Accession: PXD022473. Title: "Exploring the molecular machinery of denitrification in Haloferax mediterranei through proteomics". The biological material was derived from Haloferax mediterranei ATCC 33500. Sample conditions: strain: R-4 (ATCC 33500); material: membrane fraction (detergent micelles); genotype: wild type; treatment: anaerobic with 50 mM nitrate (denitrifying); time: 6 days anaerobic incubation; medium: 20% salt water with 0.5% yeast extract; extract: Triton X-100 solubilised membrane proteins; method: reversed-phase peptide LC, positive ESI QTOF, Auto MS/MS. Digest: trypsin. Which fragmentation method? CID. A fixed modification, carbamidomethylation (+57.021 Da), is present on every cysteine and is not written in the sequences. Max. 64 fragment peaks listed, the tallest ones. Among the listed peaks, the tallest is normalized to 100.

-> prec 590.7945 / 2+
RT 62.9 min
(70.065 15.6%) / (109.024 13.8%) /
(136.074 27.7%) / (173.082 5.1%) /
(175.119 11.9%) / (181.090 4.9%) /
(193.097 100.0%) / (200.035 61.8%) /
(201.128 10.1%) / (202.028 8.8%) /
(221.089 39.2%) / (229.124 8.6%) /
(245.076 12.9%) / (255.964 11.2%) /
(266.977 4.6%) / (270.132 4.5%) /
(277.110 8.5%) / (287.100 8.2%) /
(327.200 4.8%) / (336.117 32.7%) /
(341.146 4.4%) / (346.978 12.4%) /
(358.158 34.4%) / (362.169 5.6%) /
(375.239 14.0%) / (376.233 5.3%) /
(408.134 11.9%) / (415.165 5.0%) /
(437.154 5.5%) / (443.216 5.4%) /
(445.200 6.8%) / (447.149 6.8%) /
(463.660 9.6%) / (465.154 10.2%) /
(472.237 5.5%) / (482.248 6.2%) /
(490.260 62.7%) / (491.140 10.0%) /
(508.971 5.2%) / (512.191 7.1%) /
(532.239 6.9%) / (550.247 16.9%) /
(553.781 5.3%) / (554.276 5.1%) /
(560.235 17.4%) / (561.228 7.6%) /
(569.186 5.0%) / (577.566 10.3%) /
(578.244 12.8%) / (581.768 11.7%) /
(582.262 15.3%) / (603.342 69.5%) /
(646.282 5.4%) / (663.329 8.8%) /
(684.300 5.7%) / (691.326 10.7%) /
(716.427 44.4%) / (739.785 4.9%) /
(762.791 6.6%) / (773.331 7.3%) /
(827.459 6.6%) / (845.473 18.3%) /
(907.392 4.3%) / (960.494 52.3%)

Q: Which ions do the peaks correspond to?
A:
- 136.074: imm(Y)
- 175.119: y(1)
- 193.097: a(2)
- 221.089: b(2)
- 245.076: int(DE)
- 336.117: b(3)
- 358.158: int(DEL)
- 447.149: b(4)-H2O
- 465.154: b(4)
- 472.237: y(8)-NH3²⁺
- 490.260: y(4)
- 550.247: a(5)
- 560.235: b(5)-H2O
- 578.244: b(5)
- 603.342: y(5)
- 663.329: a(6)
- 691.326: b(6)
- 716.427: y(6)
- 827.459: y(7)-H2O
- 845.473: y(7)
- 907.392: b(8)
- 960.494: y(8)

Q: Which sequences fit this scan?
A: GYDELLDTVR (confident)

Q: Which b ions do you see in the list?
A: b2, b3, b4, b5, b6 and b8.

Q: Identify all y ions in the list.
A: y1, y4, y5, y6, y7 and y8.